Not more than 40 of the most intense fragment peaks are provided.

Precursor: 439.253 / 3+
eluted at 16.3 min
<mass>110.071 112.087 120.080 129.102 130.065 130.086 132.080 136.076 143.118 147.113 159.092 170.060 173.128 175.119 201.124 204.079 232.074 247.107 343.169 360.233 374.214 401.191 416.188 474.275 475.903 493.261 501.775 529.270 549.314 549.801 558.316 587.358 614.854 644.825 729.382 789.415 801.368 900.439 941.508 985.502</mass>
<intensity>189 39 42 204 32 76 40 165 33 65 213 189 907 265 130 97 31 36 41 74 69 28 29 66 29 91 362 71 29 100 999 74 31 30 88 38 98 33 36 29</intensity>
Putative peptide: SLIGRSDLNGKR [99%]
Species: Homo sapiens
Order taken from the database: G4-R5, S6-D7, G10-K11
Fragment assignments:
| m/z | ion |
|---|---|
| 175.119 | y1 |
| 360.233 | y3 |
| 474.275 | y4 |
| 587.358 | y5 |
| 789.415 | y7 |
| 501.775 | y9++ |
| 558.316 | y10++ |
| 614.854 | y11++ |
| 201.124 | b2 |
| 729.382 | b7 |
| 985.502 | y9-NH3 |
| 493.261 | y9-NH3++ |
| 549.314 | y10-H2O++ |
| 549.801 | y10-NH3++ |
| 173.128 | a2 |
| 416.188 | GRSD internal |
| 112.087 | imm(R-NH3) |

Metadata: Sample organism: Homo sapiens. Recorded for this sample: material: urine; method: MStern blot, Q Exactive, 75 min gradient, DDA. Digestion enzyme: trypsin. Note that fragmentation was by HCD.